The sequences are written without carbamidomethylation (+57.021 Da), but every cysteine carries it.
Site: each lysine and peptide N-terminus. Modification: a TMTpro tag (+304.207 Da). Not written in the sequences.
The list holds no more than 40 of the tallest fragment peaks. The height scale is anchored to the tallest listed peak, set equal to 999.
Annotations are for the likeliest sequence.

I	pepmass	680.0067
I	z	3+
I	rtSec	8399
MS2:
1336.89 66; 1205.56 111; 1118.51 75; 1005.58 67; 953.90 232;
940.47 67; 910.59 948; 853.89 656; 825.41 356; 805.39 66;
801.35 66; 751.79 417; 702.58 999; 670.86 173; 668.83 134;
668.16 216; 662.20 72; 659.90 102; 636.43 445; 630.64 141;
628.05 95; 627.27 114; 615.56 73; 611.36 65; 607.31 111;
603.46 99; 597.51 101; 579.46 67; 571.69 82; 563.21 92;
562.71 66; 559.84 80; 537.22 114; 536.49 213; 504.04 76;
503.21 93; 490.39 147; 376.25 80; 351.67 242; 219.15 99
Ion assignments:
y2 +SL: 219.15
y5 +FGL: 536.49
y8 +LGV: 805.39
y12: 1336.89
b1 +A: 376.25
b2 +N: 490.39
b11 2+: 751.79
b12 2+ +F: 825.41
b13 2+ +G: 853.89
b14 2+ +L: 910.59
b15 2+ +S: 953.90
y11-H2O 2+: 611.36
b4 or b10 2+: 702.58
Putative peptide: ANPDPNCCLGVFGLSL
Confidence in the match: 90%
Modified residues: only the fixed ones; Formula: C82[13C]7H141N21[15N]2O27S2; Error: -0.1 ppm; Matched intensity: 58%; Bond coverage: 9 of 15; Protein: Transformer-2 protein homolog beta (Tra2b, P62996); Species: Mus musculus; Precursor neutral mass: 2036.998 Da; Specificity: one end was not made by the enzyme

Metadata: The material is from Mus musculus. Experimental condition: material: retina; mixed conditions: nine mouse strains at 4, 12 and 18 months, both sexes, plus pooled carrier channel. Protease used: trypsin. Fragmentation: CID; instrument: Orbitrap Eclipse. MS2 resolution: low (0.5 m/z tolerance).